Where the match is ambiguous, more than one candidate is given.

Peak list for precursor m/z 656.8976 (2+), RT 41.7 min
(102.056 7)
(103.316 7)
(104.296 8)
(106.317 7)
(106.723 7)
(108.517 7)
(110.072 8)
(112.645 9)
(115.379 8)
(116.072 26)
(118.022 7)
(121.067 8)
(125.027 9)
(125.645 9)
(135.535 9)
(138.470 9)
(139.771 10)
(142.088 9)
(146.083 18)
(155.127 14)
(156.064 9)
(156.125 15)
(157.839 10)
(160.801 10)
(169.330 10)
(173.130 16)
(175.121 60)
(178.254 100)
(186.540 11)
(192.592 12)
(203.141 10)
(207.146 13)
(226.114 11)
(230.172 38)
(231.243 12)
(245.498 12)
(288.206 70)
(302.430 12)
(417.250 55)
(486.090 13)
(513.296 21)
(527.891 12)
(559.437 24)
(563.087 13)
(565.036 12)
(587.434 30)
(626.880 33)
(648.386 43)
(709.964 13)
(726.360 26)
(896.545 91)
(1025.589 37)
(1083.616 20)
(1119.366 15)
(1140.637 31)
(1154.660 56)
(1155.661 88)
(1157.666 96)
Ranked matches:
  [+229.1629]-K[+229.1629]HGDELR 75%
  something unlisted 25%
Observed mass: 1311.781 Da
Fragment annotation:
(102.056 7) <imm. E>
(103.316 7) <none>
(104.296 8) <none>
(106.317 7) <none>
(106.723 7) <none>
(108.517 7) <none>
(110.072 8) <imm. H>
(112.645 9) <none>
(115.379 8) <none>
(116.072 26) <none>
(118.022 7) <none>
(121.067 8) <none>
(125.027 9) <none>
(125.645 9) <none>
(135.535 9) <none>
(138.470 9) <none>
(139.771 10) <none>
(142.088 9) <none>
(146.083 18) <none>
(155.127 14) <none>
(156.064 9) <none>
(156.125 15) <none>
(157.839 10) <none>
(160.801 10) <none>
(169.330 10) <none>
(173.130 16) <none>
(175.121 60) <y1>
(178.254 100) <none>
(186.540 11) <none>
(192.592 12) <none>
(203.141 10) <none>
(207.146 13) <none>
(226.114 11) <none>
(230.172 38) <intact tag>
(231.243 12) <none>
(245.498 12) <none>
(288.206 70) <y2>
(302.430 12) <none>
(417.250 55) <y3>
(486.090 13) <none>
(513.296 21) <b5²⁺>
(527.891 12) <none>
(559.437 24) <a1>
(563.087 13) <none>
(565.036 12) <none>
(587.434 30) <b1>
(626.880 33) <none>
(648.386 43) <parent-NH3²⁺>
(709.964 13) <none>
(726.360 26) <y6>
(896.545 91) <b4>
(1025.589 37) <b5>
(1083.616 20) <none>
(1119.366 15) <none>
(1140.637 31) <none>
(1154.660 56) <none>
(1155.661 88) <none>
(1157.666 96) <none>

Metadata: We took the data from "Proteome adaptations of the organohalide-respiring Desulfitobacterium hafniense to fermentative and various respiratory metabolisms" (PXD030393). Derived from Desulfitobacterium hafniense DCB-2. Proteins were cut into peptides with trypsin. The spectra come from Orbitrap Fusion Lumos, and fragmentation was by HCD.